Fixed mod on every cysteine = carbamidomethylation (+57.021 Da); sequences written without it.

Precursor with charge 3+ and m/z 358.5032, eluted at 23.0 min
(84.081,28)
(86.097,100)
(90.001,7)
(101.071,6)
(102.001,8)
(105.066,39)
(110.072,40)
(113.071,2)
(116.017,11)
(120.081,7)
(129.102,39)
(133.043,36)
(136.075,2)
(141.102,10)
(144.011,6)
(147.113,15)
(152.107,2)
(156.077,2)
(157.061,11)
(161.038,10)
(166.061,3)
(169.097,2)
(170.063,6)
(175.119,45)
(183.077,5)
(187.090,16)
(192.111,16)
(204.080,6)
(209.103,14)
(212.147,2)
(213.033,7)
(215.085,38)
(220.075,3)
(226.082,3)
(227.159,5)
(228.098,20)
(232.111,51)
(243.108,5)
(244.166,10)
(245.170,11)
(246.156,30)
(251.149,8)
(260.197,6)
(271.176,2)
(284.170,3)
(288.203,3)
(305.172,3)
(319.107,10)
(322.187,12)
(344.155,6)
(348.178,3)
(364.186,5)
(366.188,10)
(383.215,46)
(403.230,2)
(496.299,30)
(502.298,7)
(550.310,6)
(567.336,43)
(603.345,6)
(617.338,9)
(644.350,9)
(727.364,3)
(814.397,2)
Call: CVSCAIHAR - very strong, 99%
Monoisotopic mass: 1072.4906 Da | Intensity explained: 56% | Cleavages seen: 7 of 8 | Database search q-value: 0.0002 | Precursor neutral mass: 1072.488 Da | Termini: one end was not made by the enzyme | Order taken from the database: C1-V2
Identified fragments:
| m/z | ion |
|---|---|
| 86.097 | immonium L/I |
| 110.072 | immonium H |
| 133.043 | a1 |
| 175.119 | y1 |
| 192.111 | y3^2 |
| 209.103 | internal-HA |
| 232.111 | a2 |
| 246.156 | y2 |
| 251.149 | internal-IH |
| 284.170 | y5^2 |
| 319.107 | internal-SCA |
| 322.187 | internal-AIH |
| 364.186 | y6^2 |
| 366.188 | y3-17 |
| 383.215 | y3 |
| 496.299 | y4 |
| 550.310 | y5-17 |
| 567.336 | y5 |
| 727.364 | y6 |
| 814.397 | y7 |

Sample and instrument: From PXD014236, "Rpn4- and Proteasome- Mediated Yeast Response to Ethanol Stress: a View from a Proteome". The sample was prepared from Saccharomyces cerevisiae. Cleaved with trypsin. Mass spectrometer used: Q Exactive HF.